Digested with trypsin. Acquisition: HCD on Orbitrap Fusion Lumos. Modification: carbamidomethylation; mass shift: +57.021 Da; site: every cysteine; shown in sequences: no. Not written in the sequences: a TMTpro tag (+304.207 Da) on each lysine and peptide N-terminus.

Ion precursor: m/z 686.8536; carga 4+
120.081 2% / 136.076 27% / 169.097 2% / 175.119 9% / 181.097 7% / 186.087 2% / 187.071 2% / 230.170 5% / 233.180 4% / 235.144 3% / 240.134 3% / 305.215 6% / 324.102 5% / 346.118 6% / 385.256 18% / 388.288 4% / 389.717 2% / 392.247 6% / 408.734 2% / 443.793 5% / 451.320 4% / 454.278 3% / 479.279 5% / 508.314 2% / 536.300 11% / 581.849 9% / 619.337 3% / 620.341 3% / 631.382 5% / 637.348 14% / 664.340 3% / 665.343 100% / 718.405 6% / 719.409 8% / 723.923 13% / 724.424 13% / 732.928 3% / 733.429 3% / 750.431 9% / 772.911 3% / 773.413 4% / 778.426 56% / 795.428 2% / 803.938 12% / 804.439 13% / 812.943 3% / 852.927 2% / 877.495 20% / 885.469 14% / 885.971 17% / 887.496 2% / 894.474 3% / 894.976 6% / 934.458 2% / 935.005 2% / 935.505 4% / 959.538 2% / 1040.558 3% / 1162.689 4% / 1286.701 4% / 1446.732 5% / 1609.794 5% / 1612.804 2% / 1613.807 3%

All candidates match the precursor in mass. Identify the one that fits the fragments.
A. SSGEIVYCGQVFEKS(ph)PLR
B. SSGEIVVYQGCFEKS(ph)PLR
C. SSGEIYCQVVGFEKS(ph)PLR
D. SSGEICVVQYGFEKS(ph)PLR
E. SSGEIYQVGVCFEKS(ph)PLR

(A)
Count the b and y ions that match: 12 for A, 9 for B, 7 for C, 7 for D and 7 for E.

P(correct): 0.99
Fragment ions: 120.081 -> Imm-F; 136.076 -> Imm-Y; 175.119 -> y1; 186.087 -> internal-GQ; 187.071 -> internal-GE; 305.215 -> whole tag; 324.102 -> internal-YC; 346.118 -> internal-CGQ; 385.256 -> y3; 392.247 -> b1; 443.793 -> y5-H3PO4²⁺; 454.278 -> y4-H3PO4; 479.279 -> b2; 536.300 -> b3; 581.849 -> y7-H3PO4²⁺; 631.382 -> y8-H3PO4²⁺; 637.348 -> a4; 665.343 -> b4; 723.923 -> y10-H3PO4²⁺; 724.424 -> y10-H3PO4²⁺ iso1; 750.431 -> a5; 772.911 -> y10²⁺; 773.413 -> y10²⁺ iso1; 778.426 -> b5; 803.938 -> y11-H3PO4²⁺; 804.439 -> y11-H3PO4²⁺ iso1; 852.927 -> y11²⁺; 877.495 -> b6; 885.469 -> y12-H3PO4²⁺; 885.971 -> y12-H3PO4²⁺ iso1; 934.458 -> y12²⁺; 935.005 -> y13-H3PO4²⁺; 1040.558 -> b7; 1162.689 -> y7-H3PO4; 1613.807 -> b12-H2O